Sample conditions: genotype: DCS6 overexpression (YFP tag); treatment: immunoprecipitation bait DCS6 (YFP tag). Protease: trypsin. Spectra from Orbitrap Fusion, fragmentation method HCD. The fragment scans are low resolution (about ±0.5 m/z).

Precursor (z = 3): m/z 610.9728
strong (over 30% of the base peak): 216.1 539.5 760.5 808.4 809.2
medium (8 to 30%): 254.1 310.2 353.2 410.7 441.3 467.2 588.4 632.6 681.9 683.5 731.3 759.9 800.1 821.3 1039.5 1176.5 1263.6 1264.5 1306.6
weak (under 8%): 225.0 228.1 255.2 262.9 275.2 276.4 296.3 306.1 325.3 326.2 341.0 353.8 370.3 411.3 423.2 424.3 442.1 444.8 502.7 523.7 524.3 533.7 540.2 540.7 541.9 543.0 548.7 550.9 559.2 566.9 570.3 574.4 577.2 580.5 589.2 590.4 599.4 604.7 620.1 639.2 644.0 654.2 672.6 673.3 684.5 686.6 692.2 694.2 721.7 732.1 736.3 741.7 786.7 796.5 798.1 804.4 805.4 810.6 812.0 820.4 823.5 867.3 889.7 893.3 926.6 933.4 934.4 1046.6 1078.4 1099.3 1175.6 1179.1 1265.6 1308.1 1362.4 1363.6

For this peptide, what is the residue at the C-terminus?
Lysine (K)

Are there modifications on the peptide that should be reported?
None to report.

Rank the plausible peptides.
TNPGVVSHNEILEMYK
Match confidence: 0.99

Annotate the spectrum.
539.5 is y14^3; 808.4 is y14^2; 216.1 is b2; 759.9 is y13^2; 683.5 is y5; 1039.5 is y8; 1176.5 is y9; 681.9 is y11^2; 310.2 is y2; 441.3 is y3; 731.3 is y12^2; 1263.6 is y10; 632.6 is y10^2; 1264.5 is y10 M+1; 353.2 is b4-NH3; 570.3 is y4; 796.5 is y6; 684.5 is y5 M+1; 442.1 is y3 M+1; 370.3 is b4

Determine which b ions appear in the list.
b2 and b4.

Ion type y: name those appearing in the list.
y2, y3, y4, y5, y6, y8, y9, y10, y11, y12, y13 and y14.

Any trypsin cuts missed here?
No missed cleavages.